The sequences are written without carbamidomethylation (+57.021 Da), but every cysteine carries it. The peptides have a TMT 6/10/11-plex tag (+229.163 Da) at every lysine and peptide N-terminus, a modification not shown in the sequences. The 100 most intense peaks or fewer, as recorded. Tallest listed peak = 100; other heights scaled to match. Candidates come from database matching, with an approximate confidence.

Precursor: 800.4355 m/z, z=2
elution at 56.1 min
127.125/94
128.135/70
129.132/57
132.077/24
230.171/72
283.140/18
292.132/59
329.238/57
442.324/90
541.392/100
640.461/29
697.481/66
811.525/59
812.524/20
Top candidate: VLVVGNPANTNCL [secure]
Calculated mass: 1598.8653 Da
Mass error: -5.5 ppm
Share of listed intensity explained: 97%
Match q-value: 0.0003
Measured neutral mass: 1598.856 Da
Annotated peaks: 127.13 (reporter ion), 128.14 (reporter ion), 129.13 (reporter ion), 230.17 (whole tag), 283.14 (internal NPA), 292.13 (y2), 329.24 (b1), 442.32 (b2), 541.39 (b3), 640.46 (b4), 697.48 (b5), 811.53 (b6), 812.52 (b6 13C)

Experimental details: The sample is from Danio rerio. Sample conditions: material: liver; time: 21 days exposure. The digestion used trypsin. Instrument | Q Exactive.